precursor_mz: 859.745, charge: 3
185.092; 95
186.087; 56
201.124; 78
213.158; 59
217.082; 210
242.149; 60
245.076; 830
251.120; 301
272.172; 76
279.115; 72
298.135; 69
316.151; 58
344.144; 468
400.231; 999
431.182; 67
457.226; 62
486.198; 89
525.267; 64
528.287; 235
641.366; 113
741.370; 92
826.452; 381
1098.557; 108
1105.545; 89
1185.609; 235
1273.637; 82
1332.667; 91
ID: DEVLSP(ox)SWDSLFSGSQGQLQPGAR (outside chance)
Observed mass: 2576.213 Da
Peak labels:
185.092; 95 = n/a
186.087; 56 = int(QG)
201.124; 78 = int(LS)
213.158; 59 = int(VL)
217.082; 210 = a2+
242.149; 60 = int(QL)
245.076; 830 = b2+
251.120; 301 = n/a
272.172; 76 = n/a
279.115; 72 = n/a
298.135; 69 = n/a
316.151; 58 = a3+
344.144; 468 = b3+
400.231; 999 = y4+
431.182; 67 = n/a
457.226; 62 = b4+
486.198; 89 = n/a
525.267; 64 = n/a
528.287; 235 = y5+
641.366; 113 = y6+
741.370; 92 = n/a
826.452; 381 = y8+
1098.557; 108 = y11+
1105.545; 89 = n/a
1185.609; 235 = y12+
1273.637; 82 = n/a
1332.667; 91 = y13+

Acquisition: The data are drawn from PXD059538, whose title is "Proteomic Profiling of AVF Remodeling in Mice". Sample organism: Mus musculus. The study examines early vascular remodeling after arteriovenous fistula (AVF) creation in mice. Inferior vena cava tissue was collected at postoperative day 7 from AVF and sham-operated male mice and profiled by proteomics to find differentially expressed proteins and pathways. Protease used: trypsin. Instrument | Q Exactive HF.